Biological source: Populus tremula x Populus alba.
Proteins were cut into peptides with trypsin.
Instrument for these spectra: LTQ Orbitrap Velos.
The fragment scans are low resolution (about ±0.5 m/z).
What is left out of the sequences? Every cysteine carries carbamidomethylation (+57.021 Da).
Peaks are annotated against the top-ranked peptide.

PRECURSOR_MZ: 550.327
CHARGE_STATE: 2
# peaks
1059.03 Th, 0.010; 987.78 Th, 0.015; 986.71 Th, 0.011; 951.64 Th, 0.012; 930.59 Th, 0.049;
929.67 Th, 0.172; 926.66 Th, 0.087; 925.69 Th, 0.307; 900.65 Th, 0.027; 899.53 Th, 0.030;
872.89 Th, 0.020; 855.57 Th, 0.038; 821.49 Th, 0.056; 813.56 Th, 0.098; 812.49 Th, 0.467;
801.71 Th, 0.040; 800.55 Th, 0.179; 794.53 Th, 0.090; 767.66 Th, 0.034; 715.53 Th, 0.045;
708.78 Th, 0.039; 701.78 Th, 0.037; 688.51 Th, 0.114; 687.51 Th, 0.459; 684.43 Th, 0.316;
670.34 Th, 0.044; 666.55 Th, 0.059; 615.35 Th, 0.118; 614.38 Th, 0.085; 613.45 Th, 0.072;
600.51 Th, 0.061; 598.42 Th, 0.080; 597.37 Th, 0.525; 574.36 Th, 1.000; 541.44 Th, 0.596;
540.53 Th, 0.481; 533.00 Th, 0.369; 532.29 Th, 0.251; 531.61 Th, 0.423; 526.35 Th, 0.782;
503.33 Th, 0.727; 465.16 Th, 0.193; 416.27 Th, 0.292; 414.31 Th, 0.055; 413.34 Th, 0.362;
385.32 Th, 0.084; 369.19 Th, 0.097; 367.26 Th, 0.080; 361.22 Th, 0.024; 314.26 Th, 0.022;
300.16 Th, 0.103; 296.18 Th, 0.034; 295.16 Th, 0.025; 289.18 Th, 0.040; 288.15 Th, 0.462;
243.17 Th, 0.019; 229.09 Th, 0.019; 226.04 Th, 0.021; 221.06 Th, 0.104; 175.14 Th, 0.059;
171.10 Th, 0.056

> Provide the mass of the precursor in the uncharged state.
Multiplying (m/z − 1.00728) by 2 gives a neutral mass of 1098.639 Da.

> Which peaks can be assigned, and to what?
y5 = 574.36 | b5 = 526.35 | y4 = 503.33 | p-H2O^2+ = 541.44 | b6 = 597.37 | b8 = 812.49 | y2 = 288.15 | y6 = 687.51 | b4 = 413.34 | b7 = 684.43 | b9 = 925.69 | y3 = 416.27 | y8^2+ = 465.16 | y7 = 800.55 | y8 = 929.67 | y6 isotope = 688.51 | b3 = 300.16 | b8 isotope = 813.56 | b8-H2O = 794.53 | b9 isotope = 926.66 | a4 = 385.32 | b6 isotope = 598.42 | b7-H2O = 666.55 | y1 = 175.14 | b2 = 171.10 | b4 isotope = 414.31 | y8 isotope = 930.59 | y6-NH3 = 670.34 | y7 isotope = 801.71

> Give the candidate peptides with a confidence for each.
AVELIASQLR (prob. 0.99)